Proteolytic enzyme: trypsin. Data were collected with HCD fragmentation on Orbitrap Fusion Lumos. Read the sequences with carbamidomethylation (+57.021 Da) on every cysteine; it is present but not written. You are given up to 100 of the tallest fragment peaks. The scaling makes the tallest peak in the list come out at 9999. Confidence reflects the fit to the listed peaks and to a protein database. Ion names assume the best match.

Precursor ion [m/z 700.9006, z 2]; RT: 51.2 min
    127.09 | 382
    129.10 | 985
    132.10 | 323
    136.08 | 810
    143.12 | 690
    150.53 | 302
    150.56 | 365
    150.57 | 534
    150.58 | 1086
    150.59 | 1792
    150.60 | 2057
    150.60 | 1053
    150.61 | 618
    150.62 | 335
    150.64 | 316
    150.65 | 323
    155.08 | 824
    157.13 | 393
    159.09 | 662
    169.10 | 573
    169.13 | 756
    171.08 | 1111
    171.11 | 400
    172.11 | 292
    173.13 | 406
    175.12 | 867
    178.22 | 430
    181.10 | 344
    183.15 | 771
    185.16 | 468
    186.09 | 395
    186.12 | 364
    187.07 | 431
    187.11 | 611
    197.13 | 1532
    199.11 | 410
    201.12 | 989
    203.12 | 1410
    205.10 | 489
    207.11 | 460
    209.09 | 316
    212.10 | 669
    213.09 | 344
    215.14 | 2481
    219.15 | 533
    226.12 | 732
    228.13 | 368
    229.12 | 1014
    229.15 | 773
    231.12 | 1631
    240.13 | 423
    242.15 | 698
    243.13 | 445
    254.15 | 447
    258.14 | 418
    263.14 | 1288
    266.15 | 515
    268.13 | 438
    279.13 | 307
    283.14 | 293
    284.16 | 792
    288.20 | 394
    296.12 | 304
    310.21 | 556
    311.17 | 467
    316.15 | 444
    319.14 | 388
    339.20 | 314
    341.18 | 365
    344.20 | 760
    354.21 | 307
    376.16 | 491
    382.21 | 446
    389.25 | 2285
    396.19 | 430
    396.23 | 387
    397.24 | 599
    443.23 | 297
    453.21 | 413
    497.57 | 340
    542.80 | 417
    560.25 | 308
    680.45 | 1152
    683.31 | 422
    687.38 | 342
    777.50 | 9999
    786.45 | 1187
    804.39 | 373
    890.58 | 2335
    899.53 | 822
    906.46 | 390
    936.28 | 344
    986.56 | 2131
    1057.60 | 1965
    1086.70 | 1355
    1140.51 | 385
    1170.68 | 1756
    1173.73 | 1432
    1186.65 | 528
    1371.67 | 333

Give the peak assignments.
y1+: 175.12
y2+: 288.20
y6+: 786.45
y7+: 899.53
y8+: 986.56
y9+: 1057.60
y10+: 1170.68
b2+: 231.12
b3+: 344.20
a2+: 203.12

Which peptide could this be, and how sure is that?
MVLASLEQLQIR
Chance of being right: 99%
Alternative assignments: none

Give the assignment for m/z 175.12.
The ion observed at m/z 175.12 is y1+. It represents the last residue (R), charge 1+.

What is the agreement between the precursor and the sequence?
The theoretical value, m/z 700.9001, yields a relative error of +0.7 ppm.